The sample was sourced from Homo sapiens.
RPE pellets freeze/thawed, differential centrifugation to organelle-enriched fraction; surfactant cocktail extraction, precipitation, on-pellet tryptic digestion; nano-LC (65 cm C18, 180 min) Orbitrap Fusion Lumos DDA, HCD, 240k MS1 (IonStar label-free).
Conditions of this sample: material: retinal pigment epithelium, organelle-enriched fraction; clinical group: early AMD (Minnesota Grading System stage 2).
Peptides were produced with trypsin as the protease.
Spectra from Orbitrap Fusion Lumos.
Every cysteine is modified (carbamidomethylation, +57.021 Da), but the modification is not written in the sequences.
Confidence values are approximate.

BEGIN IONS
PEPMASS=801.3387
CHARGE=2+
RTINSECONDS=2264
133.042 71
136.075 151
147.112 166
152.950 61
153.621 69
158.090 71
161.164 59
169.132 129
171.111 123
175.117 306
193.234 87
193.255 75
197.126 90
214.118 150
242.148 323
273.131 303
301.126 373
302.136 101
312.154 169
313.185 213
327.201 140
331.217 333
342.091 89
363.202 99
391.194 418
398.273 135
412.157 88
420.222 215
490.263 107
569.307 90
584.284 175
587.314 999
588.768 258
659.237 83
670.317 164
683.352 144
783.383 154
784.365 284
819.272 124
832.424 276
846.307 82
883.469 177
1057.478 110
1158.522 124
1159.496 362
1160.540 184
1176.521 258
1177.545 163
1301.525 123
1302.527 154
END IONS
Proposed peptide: HYEDNCISYCIK
Reliability: confident, 99%
PTMs: only the fixed ones | Formula: C68H100N18O23S2 | Calculated monoisotopic mass: 1600.6650 Da | Error: -1.4 ppm | Share of listed intensity explained: 23% | Bond coverage: 7 of 11 | Protein's organism: Homo sapiens | Measured neutral mass: 1600.663 Da
Peak identities:
- immonium C(cam), 133.042
- immonium Y, 136.075
- y1, 147.112
- a2, 273.131
- b2, 301.126
- b3-H2O, 412.157
- y3, 420.222
- b5, 659.237
- y5, 670.317
- b6, 819.272
- y8, 1057.478
- y10, 1301.525
- y10 iso1, 1302.527